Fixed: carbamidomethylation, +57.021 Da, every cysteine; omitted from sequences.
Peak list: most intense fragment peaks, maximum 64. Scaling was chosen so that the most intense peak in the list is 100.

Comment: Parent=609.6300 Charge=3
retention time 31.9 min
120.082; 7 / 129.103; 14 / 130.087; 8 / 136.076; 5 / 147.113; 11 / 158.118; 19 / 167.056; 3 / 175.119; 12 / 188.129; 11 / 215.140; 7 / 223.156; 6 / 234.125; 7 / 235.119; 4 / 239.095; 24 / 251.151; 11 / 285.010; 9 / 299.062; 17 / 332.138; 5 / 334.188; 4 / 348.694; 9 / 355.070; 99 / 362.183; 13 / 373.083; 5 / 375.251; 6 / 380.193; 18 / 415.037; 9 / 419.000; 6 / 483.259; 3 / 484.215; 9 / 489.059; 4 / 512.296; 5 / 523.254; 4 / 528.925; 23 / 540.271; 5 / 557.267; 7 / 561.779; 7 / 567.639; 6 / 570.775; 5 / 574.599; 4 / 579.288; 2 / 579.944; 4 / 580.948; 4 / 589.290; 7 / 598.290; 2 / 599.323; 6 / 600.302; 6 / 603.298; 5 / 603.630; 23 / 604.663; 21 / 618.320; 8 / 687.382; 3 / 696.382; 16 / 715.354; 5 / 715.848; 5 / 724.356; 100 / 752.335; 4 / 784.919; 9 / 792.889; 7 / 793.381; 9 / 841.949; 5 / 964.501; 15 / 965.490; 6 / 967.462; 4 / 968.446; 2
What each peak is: 175.119 y1 | 215.140 a2 | 348.694 y6^2 | 362.183 b3-18 | 380.193 b3 | 484.215 internal PDRD | 512.296 y4 | 528.925 y14^3 | 540.271 y10^2 | 557.267 b10-18^2 | 599.323 y5 | 603.630 precursor-18^3 | 618.320 y11^2 | 696.382 y6 | 715.354 y13-18^2 | 715.848 y13-17^2 | 724.356 y13^2 | 792.889 y14^2 | 964.501 y9
Candidate peptides:
  ELHPDRDPGNPSLHSR - 90%
PTMs: none; Calculated monoisotopic mass: 1825.8820 Da; Source protein: DnaJ homolog subfamily C member 4 (DNAJC4, Q9NNZ3); Location: 60-75

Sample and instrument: The sample originates from Homo sapiens. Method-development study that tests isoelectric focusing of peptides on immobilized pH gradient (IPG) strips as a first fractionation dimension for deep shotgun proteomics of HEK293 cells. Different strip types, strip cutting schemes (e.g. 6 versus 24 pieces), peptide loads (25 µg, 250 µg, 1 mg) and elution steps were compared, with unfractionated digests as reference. Conditions of this sample: run type: fraction series; strain: HEK293; material: cells; dose: 250 µg peptide; fraction: 05. The protease used was trypsin. Fragmentation by HCD.